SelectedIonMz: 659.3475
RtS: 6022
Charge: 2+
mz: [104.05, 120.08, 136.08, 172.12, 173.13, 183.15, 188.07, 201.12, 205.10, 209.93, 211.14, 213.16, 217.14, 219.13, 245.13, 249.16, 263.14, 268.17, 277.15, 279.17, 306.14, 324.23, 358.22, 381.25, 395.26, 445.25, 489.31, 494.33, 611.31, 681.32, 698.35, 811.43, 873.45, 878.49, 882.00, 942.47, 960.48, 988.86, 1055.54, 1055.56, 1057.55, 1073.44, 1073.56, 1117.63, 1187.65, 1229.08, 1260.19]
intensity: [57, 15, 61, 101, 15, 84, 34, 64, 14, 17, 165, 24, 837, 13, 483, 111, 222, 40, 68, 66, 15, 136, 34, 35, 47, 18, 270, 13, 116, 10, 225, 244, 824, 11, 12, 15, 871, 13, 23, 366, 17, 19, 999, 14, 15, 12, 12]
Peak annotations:
104.05,imm(M)
120.08,imm(F)
173.13,internal-IS-CO
201.12,internal-IS
217.14,a2
245.13,b2
263.14,y2
358.22,b3
445.25,b4
611.31,internal-PERLD
873.45,y7
942.47,y8-H2O
960.48,y8
1055.56,b9
1073.56,y9
Matches:
1. MIISPERLDPF (prob. 90%)
Monoisotopic mass: 1316.6799 Da
Precursor mass error: +0.4 ppm
Share of listed intensity explained: 72%
Backbone bonds with an ion: 4 of 10
Species: Homo sapiens
Order not fixed by the main ion series: M1-I2, P5-D9, P10-F11

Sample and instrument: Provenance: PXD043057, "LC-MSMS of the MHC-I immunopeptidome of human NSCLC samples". Species: Homo sapiens. Conditions of this sample: material: lung tumor tissue; clinical group: non-small cell lung carcinoma; extract: MHC class I immunoprecipitation (W6/32), eluted peptides. Proteolytic digestion was not part of the sample preparation. Acquisition was done on orbitrap.